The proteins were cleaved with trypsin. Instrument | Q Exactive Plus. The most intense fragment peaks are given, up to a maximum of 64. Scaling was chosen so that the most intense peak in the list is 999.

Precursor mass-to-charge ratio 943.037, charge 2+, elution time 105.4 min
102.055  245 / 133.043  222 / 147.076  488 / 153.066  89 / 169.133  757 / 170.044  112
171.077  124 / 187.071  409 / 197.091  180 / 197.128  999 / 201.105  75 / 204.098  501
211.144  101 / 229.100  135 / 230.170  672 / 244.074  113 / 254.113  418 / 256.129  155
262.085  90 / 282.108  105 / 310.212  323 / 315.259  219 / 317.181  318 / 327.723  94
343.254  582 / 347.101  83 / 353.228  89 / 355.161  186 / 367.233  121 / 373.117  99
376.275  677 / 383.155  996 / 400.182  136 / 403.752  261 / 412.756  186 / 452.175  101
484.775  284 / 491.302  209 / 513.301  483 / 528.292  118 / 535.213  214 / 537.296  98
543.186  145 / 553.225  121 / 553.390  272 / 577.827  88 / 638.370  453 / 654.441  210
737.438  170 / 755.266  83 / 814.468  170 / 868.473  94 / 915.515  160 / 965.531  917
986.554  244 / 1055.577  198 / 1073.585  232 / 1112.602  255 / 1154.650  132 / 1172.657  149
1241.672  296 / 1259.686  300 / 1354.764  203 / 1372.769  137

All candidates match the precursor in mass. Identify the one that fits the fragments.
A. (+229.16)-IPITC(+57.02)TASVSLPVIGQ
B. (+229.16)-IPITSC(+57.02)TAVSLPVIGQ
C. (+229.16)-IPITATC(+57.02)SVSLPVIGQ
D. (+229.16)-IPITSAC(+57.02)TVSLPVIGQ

The answer is A, (+229.16)-IPITC(+57.02)TASVSLPVIGQ.

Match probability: 0.99
Explained peaks:
230.170: cleaved tag
343.254: b1
204.098: y2
147.076: y1
513.301: y5
187.071: y2-NH3
310.212: LPV internal
317.181: y3
1259.686: b10
1241.672: b10-H2O
553.390: b3
986.554: b7
1073.585: b8
133.043: Imm-C(cam)
315.259: a1
654.441: b4
1354.764: b11-H2O
1055.577: b8-H2O
814.468: b5
915.515: b6
1172.657: b9
1372.769: b11
1154.650: b9-H2O
367.233: PVIG internal